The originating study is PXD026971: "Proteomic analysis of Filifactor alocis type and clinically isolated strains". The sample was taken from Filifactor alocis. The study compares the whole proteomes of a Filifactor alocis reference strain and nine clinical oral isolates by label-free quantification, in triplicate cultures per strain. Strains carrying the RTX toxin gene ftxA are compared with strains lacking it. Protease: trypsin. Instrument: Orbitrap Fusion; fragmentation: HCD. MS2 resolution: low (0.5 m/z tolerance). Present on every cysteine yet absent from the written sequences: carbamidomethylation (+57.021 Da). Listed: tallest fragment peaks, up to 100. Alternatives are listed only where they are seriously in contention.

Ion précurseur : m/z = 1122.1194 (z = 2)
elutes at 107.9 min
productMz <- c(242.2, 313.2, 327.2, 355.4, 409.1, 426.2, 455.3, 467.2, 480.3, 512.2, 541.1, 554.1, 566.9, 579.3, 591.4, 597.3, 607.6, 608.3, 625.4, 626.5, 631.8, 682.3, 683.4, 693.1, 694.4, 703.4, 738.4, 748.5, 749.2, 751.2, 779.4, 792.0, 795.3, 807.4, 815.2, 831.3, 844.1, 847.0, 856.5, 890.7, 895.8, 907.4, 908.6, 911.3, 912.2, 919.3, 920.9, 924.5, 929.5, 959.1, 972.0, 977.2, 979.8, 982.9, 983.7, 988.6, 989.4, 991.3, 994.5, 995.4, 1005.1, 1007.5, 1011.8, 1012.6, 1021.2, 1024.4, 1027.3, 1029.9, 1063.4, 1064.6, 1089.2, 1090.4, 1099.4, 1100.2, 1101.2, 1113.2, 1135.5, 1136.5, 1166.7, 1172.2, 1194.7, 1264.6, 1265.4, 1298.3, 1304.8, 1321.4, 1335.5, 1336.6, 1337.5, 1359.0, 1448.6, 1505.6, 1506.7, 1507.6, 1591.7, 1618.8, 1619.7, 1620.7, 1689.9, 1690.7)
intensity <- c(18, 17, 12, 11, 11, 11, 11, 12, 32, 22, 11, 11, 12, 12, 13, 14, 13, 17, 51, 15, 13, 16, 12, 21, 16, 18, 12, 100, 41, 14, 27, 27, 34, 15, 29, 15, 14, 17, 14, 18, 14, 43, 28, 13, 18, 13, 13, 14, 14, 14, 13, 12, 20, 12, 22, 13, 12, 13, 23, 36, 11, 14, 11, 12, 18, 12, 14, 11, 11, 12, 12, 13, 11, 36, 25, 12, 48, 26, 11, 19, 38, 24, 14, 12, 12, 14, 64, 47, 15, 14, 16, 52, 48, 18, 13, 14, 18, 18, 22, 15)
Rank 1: IGIAAQALGIAEGALDEAVAYVK (prob. 99%)
Mods: none | Calculated monoisotopic mass: 2242.2209 Da | Error: +1.5 ppm | Explained intensity: 34% | Bond coverage: 13 of 22 | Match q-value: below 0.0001 | Source protein: Acyl-CoA dehydrogenase, C-terminal domain protein (HMPREF0389_00744, D6GPX1) | Residues: 244-266 | Species: Filifactor alocis | Precursor neutral mass: 2242.224 Da | Order taken from the database: I1-A5, G13-A14, L15-D16, E17-A18, Y21-K23
What each peak is:
a4	327.2
y3	409.1
b5	426.2
y4	480.3
b6	554.1
y5	579.3
a7	597.3
b7-NH3	608.3
b7	625.4
b7 13C	626.5
b8	738.4
y7	779.4
b9	795.3
y9	1007.5
p-H2O²⁺	1113.2
y11	1135.5
y11 13C	1136.5
y12	1264.6
y12 13C	1265.4
y13	1335.5
y13 13C	1336.6
y14	1448.6
y15	1505.6
y15 13C	1506.7
y16	1618.8
y17	1689.9
y17 13C	1690.7